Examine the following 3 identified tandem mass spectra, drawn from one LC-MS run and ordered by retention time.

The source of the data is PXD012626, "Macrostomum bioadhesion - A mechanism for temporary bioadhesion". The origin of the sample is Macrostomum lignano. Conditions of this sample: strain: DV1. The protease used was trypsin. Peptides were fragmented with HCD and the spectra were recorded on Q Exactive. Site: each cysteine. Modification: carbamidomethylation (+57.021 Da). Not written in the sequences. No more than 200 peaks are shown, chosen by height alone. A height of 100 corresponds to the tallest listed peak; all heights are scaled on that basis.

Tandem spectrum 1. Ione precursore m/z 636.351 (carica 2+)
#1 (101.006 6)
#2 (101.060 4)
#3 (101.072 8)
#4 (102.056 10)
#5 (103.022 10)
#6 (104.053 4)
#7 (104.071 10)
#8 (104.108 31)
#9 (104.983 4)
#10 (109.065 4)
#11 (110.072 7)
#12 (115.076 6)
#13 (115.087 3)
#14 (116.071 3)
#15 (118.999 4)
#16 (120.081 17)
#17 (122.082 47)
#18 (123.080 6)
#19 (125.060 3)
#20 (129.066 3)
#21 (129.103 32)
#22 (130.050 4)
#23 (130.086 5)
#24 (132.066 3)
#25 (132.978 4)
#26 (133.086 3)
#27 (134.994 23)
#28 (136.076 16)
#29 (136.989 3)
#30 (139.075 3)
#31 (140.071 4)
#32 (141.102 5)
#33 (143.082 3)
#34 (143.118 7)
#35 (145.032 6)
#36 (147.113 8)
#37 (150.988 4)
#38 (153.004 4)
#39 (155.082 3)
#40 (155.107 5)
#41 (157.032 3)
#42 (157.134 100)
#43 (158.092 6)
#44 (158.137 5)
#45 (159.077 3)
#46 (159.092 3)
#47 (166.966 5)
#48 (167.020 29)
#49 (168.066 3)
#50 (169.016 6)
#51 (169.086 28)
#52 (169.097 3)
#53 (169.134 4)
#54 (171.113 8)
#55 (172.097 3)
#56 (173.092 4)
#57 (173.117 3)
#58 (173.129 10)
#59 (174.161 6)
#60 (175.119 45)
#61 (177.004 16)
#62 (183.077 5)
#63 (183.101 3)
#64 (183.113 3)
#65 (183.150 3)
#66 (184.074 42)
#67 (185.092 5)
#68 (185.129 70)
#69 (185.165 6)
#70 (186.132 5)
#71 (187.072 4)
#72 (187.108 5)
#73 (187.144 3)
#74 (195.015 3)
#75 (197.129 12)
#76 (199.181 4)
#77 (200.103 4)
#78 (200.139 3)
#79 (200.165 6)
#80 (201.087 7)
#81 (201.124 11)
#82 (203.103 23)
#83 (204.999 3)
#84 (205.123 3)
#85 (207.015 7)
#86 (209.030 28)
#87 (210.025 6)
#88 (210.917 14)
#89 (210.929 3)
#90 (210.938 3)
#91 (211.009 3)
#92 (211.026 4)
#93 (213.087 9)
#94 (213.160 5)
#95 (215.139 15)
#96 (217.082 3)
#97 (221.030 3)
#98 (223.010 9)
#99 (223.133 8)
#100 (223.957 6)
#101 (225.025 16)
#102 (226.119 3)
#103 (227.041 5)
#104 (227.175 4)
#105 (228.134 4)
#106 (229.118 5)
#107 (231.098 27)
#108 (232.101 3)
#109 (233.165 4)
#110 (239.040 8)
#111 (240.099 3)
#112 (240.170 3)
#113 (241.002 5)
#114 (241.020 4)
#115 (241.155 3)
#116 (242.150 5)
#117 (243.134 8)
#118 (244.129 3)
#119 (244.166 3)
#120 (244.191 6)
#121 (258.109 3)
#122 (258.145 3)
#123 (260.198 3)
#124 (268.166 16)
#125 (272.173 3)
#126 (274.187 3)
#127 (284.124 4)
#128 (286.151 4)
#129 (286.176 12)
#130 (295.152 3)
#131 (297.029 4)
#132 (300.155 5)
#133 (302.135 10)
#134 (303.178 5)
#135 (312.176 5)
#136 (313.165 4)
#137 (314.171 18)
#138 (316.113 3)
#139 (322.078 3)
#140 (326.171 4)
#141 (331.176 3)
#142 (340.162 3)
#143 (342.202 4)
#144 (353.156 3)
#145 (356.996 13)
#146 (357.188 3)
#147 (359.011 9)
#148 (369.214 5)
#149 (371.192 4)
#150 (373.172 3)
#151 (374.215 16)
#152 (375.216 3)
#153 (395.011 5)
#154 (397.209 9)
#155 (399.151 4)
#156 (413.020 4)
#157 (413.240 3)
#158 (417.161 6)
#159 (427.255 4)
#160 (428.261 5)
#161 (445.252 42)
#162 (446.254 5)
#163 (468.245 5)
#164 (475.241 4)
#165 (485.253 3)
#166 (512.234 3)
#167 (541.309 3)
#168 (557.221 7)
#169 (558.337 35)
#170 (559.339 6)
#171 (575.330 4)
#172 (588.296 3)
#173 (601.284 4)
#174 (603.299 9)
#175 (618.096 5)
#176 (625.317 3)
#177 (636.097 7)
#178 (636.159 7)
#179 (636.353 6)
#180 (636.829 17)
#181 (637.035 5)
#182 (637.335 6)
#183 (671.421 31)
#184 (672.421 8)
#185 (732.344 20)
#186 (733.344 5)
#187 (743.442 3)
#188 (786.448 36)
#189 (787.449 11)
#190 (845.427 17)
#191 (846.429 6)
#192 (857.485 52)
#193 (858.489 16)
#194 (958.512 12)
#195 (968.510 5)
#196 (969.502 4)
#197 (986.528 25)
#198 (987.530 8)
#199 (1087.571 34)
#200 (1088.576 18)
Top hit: ALTEADLLAAQR [0.99]
PTMs: none
Backbone bonds with an ion: 10 of 11
Neutral mass: 1270.687 Da
Interpreted peaks: 157.134 (a(2)), 185.129 (b(2)), 857.485 (y(8)), 175.119 (y(1)), 445.252 (y(4)), 786.448 (y(7)), 558.337 (y(5)), 1087.571 (y(10)), 671.421 (y(6)), 986.528 (y(9)), 1088.576 (y(10)+i), 374.215 (y(3)), 858.489 (y(8)+i), 268.166 (b(3)-H2O), 286.176 (b(3)), 787.449 (y(7)+i), 102.056 (imm E), 302.135 (TEA internal), 397.209 (b(4)-H2O), 672.421 (y(6)+i), 987.530 (y(9)+i), 101.072 (imm Q), 158.092 (y(1)-NH3), 636.353 (parent^2), 417.161 (TEAD internal), 559.339 (y(5)+i), 446.254 (y(4)+i), 303.178 (y(2)), 186.132 (b(2)+i), 968.510 (y(9)-H2O), 468.245 (b(5)-H2O), 300.155 (ADL internal), 158.137 (a(2)+i), 286.151 (y(2)-NH3), 284.124 (TEA-H2O internal), 342.202 (DLL internal), 601.284 (b(6)), 485.253 (y(9)-NH3^2), 357.188 (y(3)-NH3), 316.113 (EAD internal), 375.216 (y(3)+i), 541.309 (y(5)-NH3), 413.240 (ADLL internal)

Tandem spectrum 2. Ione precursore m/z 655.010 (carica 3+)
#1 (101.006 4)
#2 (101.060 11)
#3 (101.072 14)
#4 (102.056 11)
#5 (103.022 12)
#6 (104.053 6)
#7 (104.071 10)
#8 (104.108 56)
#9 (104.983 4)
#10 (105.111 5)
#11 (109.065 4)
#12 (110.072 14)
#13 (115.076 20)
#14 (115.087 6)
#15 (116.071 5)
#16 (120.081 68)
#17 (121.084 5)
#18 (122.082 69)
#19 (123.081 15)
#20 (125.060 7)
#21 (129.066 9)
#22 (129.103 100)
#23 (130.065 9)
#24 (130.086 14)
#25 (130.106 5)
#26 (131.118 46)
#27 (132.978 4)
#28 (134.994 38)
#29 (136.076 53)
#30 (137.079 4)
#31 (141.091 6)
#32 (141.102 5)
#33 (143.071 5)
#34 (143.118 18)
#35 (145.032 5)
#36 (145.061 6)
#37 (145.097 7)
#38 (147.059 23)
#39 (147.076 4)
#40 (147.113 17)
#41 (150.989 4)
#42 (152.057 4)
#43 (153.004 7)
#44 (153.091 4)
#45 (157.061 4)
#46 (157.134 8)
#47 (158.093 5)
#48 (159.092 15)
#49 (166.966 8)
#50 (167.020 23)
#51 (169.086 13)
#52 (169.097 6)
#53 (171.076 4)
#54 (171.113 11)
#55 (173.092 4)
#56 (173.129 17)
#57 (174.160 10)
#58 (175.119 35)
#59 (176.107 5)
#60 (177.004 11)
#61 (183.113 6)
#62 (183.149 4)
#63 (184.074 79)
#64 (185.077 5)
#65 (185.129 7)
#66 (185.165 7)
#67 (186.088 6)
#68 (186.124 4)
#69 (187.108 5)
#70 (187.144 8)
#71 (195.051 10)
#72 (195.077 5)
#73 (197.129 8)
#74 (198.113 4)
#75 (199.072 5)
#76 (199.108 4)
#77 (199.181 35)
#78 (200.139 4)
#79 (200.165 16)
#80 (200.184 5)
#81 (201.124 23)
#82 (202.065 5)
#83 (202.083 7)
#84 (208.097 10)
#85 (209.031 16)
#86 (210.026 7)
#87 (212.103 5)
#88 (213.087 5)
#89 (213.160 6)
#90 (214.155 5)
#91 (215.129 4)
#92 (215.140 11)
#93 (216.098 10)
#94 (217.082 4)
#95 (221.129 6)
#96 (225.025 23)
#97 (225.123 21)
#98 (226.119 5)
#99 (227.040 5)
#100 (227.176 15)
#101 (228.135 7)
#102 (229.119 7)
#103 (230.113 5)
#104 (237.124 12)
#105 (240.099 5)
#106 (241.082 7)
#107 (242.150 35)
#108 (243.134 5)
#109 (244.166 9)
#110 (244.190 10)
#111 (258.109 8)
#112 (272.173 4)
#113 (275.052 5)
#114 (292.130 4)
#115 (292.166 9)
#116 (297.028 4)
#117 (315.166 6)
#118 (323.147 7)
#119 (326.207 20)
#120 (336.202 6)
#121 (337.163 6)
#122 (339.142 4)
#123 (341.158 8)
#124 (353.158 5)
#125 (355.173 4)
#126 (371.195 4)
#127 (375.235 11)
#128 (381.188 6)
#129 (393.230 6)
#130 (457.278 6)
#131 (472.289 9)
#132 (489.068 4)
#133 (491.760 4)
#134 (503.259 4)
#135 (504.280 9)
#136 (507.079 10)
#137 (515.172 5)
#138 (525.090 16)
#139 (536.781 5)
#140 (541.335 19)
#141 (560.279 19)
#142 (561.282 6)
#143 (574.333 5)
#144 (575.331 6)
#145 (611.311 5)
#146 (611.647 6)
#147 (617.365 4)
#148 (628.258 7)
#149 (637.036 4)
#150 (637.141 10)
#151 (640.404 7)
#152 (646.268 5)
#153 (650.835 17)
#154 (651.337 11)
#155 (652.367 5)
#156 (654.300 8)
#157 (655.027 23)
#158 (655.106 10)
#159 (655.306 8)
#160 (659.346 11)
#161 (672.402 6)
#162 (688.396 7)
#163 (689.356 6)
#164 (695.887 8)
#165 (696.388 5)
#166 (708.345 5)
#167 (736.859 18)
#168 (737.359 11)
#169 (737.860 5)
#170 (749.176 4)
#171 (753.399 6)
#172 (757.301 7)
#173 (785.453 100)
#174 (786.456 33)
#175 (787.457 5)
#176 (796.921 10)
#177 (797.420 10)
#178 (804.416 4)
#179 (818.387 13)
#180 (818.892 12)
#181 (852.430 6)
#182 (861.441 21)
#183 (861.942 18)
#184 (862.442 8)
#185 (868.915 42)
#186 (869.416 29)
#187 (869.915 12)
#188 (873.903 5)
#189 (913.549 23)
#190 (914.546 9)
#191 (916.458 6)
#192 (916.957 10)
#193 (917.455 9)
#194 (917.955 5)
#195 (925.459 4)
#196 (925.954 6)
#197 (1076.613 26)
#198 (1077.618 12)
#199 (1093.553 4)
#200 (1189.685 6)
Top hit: LQESDSNLYKPALESLR [0.99]
PTMs: none
Backbone bonds with an ion: 15 of 16
Neutral mass: 1962.008 Da
Interpreted peaks: 785.453 (y(7)), 136.076 (imm Y), 175.119 (y(1)), 242.150 (b(2)), 786.456 (y(7)+i), 1076.613 (y(9)), 913.549 (y(8)), 861.441 (y(15)^2), 225.123 (b(2)-NH3), 861.942 (y(15)^2+i), 101.072 (imm Q), 1077.618 (y(9)+i), 102.056 (imm E), 375.235 (y(3)), 797.420 (y(14)^2+i), 796.921 (y(14)^2), 916.957 (y(16)-NH3^2), 504.280 (y(4)), 917.455 (y(16)-NH3^2+i), 914.546 (y(8)+i), 862.442 (y(15)^2+2i), 695.887 (y(12)^2), 688.396 (y(6)), 757.301 (b(7)-NH3), 852.430 (y(15)-H2O^2), 315.166 (SNL internal), 753.399 (y(13)^2), 925.954 (y(16)^2+i), 457.278 (y(8)^2), 393.230 (y(7)^2), 916.458 (y(16)-H2O^2), 1189.685 (y(10)), 158.093 (y(1)-NH3), 696.388 (y(12)^2+i), 787.457 (y(7)+2i), 214.155 (a(2)), 917.955 (y(16)-NH3^2+2i), 652.367 (y(11)^2), 137.079 (imm Y+i), 925.459 (y(16)^2), 371.195 (b(3)), 617.365 (y(5))

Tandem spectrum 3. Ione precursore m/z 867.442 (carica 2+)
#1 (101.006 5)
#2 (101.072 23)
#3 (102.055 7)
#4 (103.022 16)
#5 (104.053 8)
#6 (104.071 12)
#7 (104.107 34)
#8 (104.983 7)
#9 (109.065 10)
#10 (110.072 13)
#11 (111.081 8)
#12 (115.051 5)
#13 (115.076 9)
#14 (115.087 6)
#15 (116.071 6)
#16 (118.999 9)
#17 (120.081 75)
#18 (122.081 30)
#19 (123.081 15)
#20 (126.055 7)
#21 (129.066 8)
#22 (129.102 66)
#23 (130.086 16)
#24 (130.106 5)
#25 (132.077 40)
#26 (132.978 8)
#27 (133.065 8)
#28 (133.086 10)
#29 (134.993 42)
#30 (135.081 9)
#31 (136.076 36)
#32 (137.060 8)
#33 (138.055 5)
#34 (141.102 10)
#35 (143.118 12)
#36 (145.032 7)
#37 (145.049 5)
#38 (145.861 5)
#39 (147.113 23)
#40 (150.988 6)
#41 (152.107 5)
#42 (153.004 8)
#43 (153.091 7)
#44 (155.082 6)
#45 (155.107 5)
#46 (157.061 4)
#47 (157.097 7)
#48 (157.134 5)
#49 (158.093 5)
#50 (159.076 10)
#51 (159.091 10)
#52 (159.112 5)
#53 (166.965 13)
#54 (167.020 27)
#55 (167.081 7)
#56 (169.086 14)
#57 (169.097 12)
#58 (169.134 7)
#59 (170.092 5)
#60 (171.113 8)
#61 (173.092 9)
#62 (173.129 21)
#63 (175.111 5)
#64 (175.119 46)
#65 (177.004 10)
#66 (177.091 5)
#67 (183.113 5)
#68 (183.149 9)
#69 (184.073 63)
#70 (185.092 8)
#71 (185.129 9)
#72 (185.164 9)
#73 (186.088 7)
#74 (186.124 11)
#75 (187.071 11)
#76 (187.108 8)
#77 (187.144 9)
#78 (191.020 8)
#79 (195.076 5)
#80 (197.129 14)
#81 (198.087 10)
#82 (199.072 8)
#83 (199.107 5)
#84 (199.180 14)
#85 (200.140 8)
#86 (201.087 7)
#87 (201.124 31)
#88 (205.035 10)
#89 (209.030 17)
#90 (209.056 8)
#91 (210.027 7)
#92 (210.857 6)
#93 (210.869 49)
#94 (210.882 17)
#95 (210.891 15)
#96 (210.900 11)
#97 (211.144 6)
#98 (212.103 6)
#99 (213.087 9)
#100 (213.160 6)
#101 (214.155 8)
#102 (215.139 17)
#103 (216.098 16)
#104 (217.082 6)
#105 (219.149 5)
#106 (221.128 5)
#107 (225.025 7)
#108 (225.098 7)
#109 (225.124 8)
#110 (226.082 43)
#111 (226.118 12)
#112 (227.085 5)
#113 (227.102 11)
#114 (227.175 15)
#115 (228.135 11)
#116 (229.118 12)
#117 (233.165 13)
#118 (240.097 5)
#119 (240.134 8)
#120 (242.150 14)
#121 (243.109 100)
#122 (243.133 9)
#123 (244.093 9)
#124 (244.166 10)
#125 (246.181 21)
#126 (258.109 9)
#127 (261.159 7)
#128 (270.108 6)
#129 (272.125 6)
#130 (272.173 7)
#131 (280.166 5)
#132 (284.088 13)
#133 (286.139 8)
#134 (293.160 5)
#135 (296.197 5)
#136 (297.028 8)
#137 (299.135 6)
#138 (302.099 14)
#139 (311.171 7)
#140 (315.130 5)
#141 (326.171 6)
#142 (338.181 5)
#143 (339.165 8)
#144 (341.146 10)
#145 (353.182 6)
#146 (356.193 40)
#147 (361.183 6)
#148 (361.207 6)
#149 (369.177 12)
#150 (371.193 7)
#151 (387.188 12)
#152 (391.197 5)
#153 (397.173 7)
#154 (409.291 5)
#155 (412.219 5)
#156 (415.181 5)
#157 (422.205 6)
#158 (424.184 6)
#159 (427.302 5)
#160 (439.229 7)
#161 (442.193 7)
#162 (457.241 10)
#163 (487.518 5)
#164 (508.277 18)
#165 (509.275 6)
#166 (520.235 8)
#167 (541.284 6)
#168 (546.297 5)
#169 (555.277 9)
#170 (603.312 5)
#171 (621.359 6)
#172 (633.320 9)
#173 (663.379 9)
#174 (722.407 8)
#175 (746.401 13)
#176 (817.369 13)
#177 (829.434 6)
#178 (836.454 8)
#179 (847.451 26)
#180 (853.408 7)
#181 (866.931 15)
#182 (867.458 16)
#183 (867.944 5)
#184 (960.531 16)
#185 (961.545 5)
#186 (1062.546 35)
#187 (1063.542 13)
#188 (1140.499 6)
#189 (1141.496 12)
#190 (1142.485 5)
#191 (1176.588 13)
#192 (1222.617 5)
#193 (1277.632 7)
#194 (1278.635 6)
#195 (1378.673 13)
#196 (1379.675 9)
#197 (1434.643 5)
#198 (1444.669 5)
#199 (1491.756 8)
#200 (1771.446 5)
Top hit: NQLTTNPENTIFDVK [0.99]
PTMs: none
Backbone bonds with an ion: 12 of 14
Neutral mass: 1732.869 Da
Interpreted peaks: 243.109 (b(2)), 120.081 (imm F), 129.102 (y(1)-H2O), 226.082 (b(2)-NH3), 356.193 (b(3)), 1062.546 (y(9)), 147.113 (y(1)), 101.072 (imm Q), 246.181 (y(2)), 508.277 (y(4)), 130.086 (y(1)-NH3), 1063.542 (y(9)+i), 1378.673 (y(12)), 1176.588 (y(10)), 457.241 (b(4)), 341.146 (NPE internal), 1379.675 (y(12)+i), 555.277 (PENTI internal), 339.165 (b(3)-NH3), 722.407 (y(6)), 1491.756 (y(13)), 836.454 (y(7)), 1277.632 (y(11)), 102.055 (imm E), 439.229 (b(4)-H2O), 442.193 (TNPE internal), 225.098 (b(2)-H2O), 361.207 (y(3)), 621.359 (y(5)), 1278.635 (y(11)+i), 509.275 (y(4)+i), 338.181 (b(3)-H2O), 227.085 (b(2)-NH3+i), 130.106 (y(1)-H2O+i)